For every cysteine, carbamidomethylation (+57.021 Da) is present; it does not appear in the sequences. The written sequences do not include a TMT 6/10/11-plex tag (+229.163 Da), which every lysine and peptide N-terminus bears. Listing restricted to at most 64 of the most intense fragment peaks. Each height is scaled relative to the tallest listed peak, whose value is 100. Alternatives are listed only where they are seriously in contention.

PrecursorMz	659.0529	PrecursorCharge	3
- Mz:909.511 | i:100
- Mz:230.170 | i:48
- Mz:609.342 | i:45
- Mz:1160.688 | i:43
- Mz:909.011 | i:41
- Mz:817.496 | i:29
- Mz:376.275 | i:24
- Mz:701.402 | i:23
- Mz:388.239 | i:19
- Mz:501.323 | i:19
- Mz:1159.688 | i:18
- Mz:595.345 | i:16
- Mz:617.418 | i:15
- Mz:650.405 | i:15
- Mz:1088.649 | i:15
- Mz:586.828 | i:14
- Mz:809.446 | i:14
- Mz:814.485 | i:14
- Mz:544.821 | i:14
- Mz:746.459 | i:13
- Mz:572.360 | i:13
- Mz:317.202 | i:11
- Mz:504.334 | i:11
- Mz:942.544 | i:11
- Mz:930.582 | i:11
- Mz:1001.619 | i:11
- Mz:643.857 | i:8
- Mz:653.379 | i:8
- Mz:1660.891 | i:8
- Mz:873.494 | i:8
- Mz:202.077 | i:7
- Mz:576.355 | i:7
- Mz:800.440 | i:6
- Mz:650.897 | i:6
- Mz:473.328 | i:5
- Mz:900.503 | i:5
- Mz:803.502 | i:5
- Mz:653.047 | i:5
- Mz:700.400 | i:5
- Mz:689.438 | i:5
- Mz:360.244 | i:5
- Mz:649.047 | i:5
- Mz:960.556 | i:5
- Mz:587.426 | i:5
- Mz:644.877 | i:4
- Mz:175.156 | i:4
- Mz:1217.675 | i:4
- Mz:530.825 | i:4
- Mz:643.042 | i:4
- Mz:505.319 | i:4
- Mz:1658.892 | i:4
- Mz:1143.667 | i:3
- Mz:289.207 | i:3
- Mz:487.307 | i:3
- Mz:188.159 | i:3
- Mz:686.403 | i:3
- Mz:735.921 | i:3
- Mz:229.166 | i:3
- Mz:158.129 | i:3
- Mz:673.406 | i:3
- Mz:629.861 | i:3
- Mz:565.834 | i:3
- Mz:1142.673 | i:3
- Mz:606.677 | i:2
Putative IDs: no peptide assigned
Precursor neutral mass: 1974.137 Da

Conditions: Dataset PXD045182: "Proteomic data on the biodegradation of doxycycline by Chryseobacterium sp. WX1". Taxonomy: Chryseobacterium sp. P567. Experimental condition: strain: WX1; material: cells; time: 24 h; medium: doxycycline degradation medium. The protein sample was treated with trypsin for digestion. For these measurements the instrument was Orbitrap Exploris 480 and fragmentation was done by HCD.